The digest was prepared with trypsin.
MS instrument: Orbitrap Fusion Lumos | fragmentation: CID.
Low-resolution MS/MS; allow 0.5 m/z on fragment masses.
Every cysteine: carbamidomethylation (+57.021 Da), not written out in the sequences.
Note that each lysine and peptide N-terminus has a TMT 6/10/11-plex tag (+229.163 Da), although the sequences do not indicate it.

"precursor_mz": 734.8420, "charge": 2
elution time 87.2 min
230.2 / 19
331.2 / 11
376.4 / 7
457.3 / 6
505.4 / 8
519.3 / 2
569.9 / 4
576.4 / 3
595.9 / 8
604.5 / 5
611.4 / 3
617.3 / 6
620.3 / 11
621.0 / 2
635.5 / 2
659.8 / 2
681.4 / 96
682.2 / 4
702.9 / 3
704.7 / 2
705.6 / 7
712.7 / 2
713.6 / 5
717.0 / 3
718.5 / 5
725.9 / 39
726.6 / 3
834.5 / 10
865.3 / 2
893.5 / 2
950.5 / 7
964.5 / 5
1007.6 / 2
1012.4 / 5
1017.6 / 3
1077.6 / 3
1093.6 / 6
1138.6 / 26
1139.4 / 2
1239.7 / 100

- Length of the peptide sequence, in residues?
  Number of residues: 12.

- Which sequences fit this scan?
  GAVFEGCGMTPN
How sure: 98%

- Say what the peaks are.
  b(10) 1239.7, precursor-H2O++ 725.9, b(9) 1138.6, y(2) 230.2, y(3) 331.2, b(7) 950.5, y(10)-H2O 1093.6, b(3) 457.3, y(9) 1012.4, y(7)-H2O 718.5, b(4) 604.5, a(4) 576.4, y(5) 519.3, y(8) 865.3, b(8) 1007.6, b(9) isotope 1139.4

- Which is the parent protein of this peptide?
  Serine--tRNA ligase, mitochondrial (SARS2, Q9NP81), residues 266 to 277.

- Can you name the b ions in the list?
  b3, b4, b7, b8, b9 and b10.

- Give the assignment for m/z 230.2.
  The peak at m/z 230.2 is assigned to y(2), which represents the last 2 residues (PN), charge 1+.